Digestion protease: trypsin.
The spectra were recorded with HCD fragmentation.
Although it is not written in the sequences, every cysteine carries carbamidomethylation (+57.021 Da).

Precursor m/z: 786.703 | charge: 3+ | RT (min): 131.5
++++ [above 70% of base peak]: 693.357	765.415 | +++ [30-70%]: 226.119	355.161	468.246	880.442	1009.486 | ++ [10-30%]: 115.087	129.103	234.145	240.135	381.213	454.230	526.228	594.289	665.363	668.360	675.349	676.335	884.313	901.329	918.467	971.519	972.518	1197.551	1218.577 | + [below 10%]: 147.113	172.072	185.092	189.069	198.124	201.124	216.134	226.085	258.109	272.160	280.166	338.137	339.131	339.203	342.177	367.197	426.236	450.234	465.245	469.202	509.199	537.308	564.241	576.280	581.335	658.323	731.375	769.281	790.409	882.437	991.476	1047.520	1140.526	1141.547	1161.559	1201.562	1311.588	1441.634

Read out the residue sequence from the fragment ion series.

The neutral mass is 2357.087 Da for the 3+ precursor at m/z 786.703.

y fragments, read from the C-terminus, starting with one water and one proton (19.018):
y1 147.113: +128.095 = K
y2 234.145: +87.032 = S
y3 381.213: +147.068 = F
y4 468.246: +87.033 = S
y5 581.335: +113.089 = L/I
y6 668.360: +87.025 = S
y7 765.415: +97.055 = P
y8 880.442: +115.027 = D
y9 1009.486: +129.044 = E
y10 1140.526: +131.040 = M
y11 1197.551: +57.025 = G
y12 1311.588: +114.037 = N
Delta mass, final y ion to intact peptide (MH+): 1046.51 = an unassigned stretch

Start at 1.007 (a proton) and follow the b series from the N-terminus:
b ion 240.135: +239.128 = an unassigned stretch
b ion 465.245: +225.110 = a gap consistent with P + Q
b ion 594.289: +129.044 = E
b ion 693.357: +99.068 = V
b ion 790.409: +97.052 = P
b ion 918.467: +128.058 = Q
b ion 1047.520: +129.053 = E
b ion 1161.559: +114.039 = N
b ion 1218.577: +57.018 = G

Result: [239.128 Da][225.110 Da]EVPQENGMEDPSLSFSK, incomplete where a mass is shown. Leu and Ile weigh the same, so both are written L.

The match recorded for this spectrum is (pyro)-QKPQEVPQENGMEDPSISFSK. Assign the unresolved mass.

239.128 = (pyro)-QK (calculated 239.127)
225.110 = PQ (calculated 225.111)
Its calculated mass is 2357.085 Da, and the precursor gives 2357.087.

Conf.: 0.99
Peak identities:
765.415: y7
693.357: b6
468.246: y4
1009.486: y9
226.119: int(PQ)
355.161: int(PQE)
880.442: y8
454.230: int(PQEV)
240.135: b2
234.145: y2
594.289: b5
526.228: int(PQENG)
918.467: b8
129.103: y1-H2O
676.335: b6-NH3
665.363: a6
1197.551: y11
381.213: y3
1218.577: b11
668.360: y6
675.349: b6-H2O
465.245: b4
991.476: y9-H2O
581.335: y5
1140.526: y10
1311.588: y12
1047.520: b9
147.113: y1
450.234: y4-H2O
469.202: int(PQEN)
198.124: int(PQ-CO)
185.092: int(PS)
201.124: int(SI)
790.409: b7
189.069: int(GM)
216.134: y2-H2O
258.109: int(QE)
172.072: int(NG)
576.280: b5-H2O
1161.559: b10